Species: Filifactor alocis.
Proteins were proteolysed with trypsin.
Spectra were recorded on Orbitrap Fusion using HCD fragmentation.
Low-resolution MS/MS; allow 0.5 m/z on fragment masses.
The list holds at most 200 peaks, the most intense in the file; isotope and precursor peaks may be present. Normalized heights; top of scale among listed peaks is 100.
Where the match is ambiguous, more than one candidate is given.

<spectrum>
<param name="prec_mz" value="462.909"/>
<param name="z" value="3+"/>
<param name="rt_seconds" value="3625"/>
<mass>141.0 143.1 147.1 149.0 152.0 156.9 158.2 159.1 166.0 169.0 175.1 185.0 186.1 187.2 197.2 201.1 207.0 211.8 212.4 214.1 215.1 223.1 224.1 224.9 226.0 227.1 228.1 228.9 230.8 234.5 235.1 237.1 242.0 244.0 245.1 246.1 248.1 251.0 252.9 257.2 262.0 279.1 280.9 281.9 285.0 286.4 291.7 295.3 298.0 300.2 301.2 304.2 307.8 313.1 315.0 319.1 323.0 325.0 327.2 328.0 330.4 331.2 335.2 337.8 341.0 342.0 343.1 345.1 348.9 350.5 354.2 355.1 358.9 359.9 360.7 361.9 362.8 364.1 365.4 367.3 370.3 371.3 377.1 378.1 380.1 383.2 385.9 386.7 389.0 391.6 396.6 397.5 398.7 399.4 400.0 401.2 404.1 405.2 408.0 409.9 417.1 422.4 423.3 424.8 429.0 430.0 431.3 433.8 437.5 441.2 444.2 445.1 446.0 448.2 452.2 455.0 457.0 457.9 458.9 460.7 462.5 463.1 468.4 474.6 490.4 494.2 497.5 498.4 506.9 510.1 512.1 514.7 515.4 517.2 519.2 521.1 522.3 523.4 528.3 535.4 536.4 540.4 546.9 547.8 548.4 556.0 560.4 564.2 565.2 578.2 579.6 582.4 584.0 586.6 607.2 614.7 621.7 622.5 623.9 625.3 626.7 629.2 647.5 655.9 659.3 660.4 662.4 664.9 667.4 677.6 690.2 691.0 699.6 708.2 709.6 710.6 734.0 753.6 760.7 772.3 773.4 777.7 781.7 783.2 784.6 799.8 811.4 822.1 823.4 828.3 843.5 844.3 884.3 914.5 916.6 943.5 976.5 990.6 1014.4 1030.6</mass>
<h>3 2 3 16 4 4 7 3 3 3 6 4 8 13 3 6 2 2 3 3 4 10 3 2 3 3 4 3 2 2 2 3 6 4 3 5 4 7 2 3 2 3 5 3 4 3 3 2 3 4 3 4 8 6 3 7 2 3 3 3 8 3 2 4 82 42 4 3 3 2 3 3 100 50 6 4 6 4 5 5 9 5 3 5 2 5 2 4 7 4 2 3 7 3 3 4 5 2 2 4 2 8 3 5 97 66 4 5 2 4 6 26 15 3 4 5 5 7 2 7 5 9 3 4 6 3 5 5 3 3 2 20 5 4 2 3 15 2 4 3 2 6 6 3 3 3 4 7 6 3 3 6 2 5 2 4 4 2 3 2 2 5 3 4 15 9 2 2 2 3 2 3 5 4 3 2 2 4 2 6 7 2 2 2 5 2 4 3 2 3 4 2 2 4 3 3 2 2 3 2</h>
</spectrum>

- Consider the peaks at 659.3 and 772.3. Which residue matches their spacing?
  The spacing comes out at 113.0. That corresponds to leucine or isoleucine (L/I), residue mass 113.1.

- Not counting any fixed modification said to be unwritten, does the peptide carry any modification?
  Modifications to report: none.

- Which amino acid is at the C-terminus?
  Arginine, symbol R.

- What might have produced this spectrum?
  GSDVNAALHYLAR
Confidence: confident, 99%
Competing matches: none found

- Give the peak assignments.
  y3 or b4 358.9
b4-H2O or y3-H2O 341.0
a5 445.1
b10 2+ or y9 2+ 514.7
y5 659.3
y4 522.3
y6 772.3
y4 iso1 523.4

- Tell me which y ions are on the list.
  y4, y5 and y6.

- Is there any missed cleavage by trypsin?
  None.

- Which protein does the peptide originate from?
  Recombination factor protein RarA (HMPREF0389_00127, D6GRC2), residues 252 to 264.